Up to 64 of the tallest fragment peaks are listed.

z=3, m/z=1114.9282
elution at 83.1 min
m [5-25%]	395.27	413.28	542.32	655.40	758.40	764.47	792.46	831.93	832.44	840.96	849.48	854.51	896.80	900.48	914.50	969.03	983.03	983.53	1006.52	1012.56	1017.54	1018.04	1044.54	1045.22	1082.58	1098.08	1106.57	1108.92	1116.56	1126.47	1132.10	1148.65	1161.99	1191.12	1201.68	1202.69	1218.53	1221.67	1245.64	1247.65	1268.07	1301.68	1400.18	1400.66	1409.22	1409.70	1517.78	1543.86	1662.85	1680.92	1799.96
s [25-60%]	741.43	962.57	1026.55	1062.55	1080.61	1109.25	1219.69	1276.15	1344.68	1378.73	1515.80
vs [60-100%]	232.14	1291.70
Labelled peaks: {"y2 +GR": 232.14, "y7": 741.43, "y8 +I": 854.51, "y10 +PE": 1080.61, "y12 +PN": 1291.70, "y13 +S": 1378.73, "y14 +H": 1515.80, "y14^2": 758.40, "y15 +F": 1662.85, "y15^2": 831.93, "y19^2": 1062.55, "y20^2 +A": 1098.08, "y21^2 +W": 1191.12, "y22^2 +L": 1247.65, "y23^2 +G": 1276.15, "y24^2 +H": 1344.68, "y25^2 +E": 1409.22, "y27^3 +SL": 1006.52, "b4": 413.28, "b6 +LE": 655.40, "b7 +H": 792.46, "b8 +G": 849.48, "b9 +L": 962.57, "b10 +W": 1148.65, "b11 +A": 1219.69, "b14 +PNL": 1543.86, "b15 +H": 1680.92, "b15^2": 840.96, "b16^2 +F": 914.50, "b17^2 +H": 983.03, "b18^2 +S": 1026.55, "b20^2 +PN": 1132.10, "b23^2 +PEI": 1301.68, "b4-18": 395.27, "b11-18": 1201.68, "b15-17^2": 832.44, "b18-18^2": 1017.54, "b18-17^2": 1018.04, "prec-18^3": 1108.92, "prec-17^3": 1109.25, "b17^2+i": 983.53, "b11-18+i": 1202.69}
Putative peptide: VLLSLEHGLWAPNLHFHSPNPEIPALLDGR
Estimated confidence: very high, 99%
Modified residues: none
Elemental formula: C155H236N42O41
Calculated monoisotopic mass: 3341.7673 Da
Bond coverage: 18 of 29
Organism: Homo sapiens

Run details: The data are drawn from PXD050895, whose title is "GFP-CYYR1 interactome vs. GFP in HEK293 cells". Organism: Homo sapiens. The sample: strain: HEK293; material: cell lysate; extract: GFP-Trap affinity pull-down. Protease for the digest: trypsin. Mass spectrometer Q Exactive HF-X, fragmentation HCD.